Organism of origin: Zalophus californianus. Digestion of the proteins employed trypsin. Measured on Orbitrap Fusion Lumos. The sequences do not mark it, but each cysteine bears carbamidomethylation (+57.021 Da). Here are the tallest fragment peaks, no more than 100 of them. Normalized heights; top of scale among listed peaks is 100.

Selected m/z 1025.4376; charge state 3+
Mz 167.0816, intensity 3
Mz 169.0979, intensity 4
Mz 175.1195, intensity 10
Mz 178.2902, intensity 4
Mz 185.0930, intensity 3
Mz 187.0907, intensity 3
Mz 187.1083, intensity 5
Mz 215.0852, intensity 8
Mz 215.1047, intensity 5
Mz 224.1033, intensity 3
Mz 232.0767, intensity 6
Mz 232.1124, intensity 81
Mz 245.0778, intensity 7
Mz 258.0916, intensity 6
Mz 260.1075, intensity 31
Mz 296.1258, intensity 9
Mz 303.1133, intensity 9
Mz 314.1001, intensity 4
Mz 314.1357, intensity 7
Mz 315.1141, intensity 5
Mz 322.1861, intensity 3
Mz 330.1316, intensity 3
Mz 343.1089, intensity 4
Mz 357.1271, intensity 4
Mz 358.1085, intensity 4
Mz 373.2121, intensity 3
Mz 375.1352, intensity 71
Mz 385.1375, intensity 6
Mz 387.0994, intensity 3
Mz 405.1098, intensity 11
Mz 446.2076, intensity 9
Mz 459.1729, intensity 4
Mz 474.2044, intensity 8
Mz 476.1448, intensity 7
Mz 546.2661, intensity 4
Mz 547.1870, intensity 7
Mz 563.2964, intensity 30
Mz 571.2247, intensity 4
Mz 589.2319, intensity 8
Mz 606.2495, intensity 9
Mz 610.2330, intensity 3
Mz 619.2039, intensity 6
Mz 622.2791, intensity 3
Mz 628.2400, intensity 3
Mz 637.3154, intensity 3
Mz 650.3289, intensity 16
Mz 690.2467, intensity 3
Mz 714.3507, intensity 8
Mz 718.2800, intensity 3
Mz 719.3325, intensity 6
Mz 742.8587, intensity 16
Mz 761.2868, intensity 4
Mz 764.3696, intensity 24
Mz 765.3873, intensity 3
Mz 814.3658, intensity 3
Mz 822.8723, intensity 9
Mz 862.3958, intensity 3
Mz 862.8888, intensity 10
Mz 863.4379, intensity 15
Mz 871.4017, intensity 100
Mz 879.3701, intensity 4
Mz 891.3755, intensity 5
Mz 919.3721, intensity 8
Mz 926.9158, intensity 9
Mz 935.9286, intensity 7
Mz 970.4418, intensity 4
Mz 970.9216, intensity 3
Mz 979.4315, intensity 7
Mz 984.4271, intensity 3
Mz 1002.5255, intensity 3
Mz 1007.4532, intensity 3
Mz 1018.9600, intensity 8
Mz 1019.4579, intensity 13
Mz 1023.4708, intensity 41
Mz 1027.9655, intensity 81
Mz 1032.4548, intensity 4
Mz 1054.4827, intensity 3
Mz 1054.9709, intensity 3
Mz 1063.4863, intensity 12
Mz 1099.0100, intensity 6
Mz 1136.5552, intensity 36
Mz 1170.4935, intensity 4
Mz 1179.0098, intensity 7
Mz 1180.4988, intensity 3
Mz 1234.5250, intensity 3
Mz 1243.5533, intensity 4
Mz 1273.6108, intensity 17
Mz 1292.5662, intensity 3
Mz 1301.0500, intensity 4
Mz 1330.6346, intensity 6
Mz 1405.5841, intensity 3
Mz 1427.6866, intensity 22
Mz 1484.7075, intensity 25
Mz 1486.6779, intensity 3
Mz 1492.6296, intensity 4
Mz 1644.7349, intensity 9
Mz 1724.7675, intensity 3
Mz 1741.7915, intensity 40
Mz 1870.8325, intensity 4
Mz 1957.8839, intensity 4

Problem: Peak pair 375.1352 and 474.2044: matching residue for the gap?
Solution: The match is valine (V): gap 99.0692, residue mass 99.0684.

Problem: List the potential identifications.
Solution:
#1 CVDVDECAAPSEPCGPGHLCVNSPGSFR (0.99)

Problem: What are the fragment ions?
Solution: 167.08 -> int. PS-H2O, 169.10 -> int. AP, 175.12 -> y(1), 185.09 -> int. PS, 187.11 -> int. VD-CO, 215.10 -> int. VD, 232.08 -> int. CA, 232.11 -> a(2), 245.08 -> int. DE, 258.09 -> int. PC, 260.11 -> b(2), 296.13 -> int. PSE-H2O, 303.11 -> int. CAA, 314.14 -> int. PSE, 315.11 -> int. PCG, 322.19 -> y(2), 330.13 -> int. DVD, 357.13 -> b(3)-H2O, 375.14 -> b(3), 387.10 -> int. DEC-H2O, 405.11 -> int. DEC, 446.21 -> a(4), 459.17 -> int. DVDE, 474.20 -> b(4), 476.14 -> int. DECA, 546.27 -> y(5)-NH3, 563.30 -> y(5), 571.22 -> b(5)-H2O, 589.23 -> b(5), 606.25 -> int. PCGPGH, 628.24 -> int. PSEPCG, 637.32 -> y(11)^2, 650.33 -> y(6), 714.35 -> y(13)^2, 718.28 -> b(6), 742.86 -> y(14)^2, 764.37 -> y(7), 814.37 -> y(15)-NH3^2, 822.87 -> y(15)^2, 862.40 -> y(16)-H2O^2, 862.89 -> y(16)-NH3^2, 863.44 -> y(8), 871.40 -> y(16)^2, 926.92 -> y(17)-H2O^2, 935.93 -> y(17)^2, 970.44 -> y(18)-H2O^2, 970.92 -> y(18)-NH3^2, 979.43 -> y(18)^2, 1018.96 -> y(19)-H2O^2, 1019.46 -> y(19)-NH3^2, 1023.47 -> y(9), 1027.97 -> y(19)^2, 1054.48 -> y(20)-H2O^2, 1054.97 -> y(20)-NH3^2, 1063.49 -> y(20)^2, 1099.01 -> y(21)^2, 1136.56 -> y(10), 1170.49 -> y(22)-NH3^2, 1179.01 -> y(22)^2, 1234.53 -> y(23)-H2O^2, 1243.55 -> y(23)^2, 1273.61 -> y(11), 1301.05 -> y(24)^2, 1330.63 -> y(12), 1427.69 -> y(13), 1484.71 -> y(14), 1644.73 -> y(15), 1724.77 -> y(16)-NH3, 1741.79 -> y(16), 1870.83 -> y(17), 1957.88 -> y(18)

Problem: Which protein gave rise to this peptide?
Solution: Fibulin-1 (FBLN1, A0A6J2D6K3), residues 356 to 383.

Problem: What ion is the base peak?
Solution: The ion at m/z 871.4017 is y(16)^2, corresponding to the last 16 residues (PCGPGHLCVNSPGSFR), charge 2+.

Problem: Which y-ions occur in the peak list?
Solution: y1, y2, y5, y6, y7, y8, y9, y10, y11, y12, y13, y14, y15, y16, y17, y18, y19, y20, y21, y22, y23 and y24.

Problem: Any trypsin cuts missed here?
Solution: No missed sites.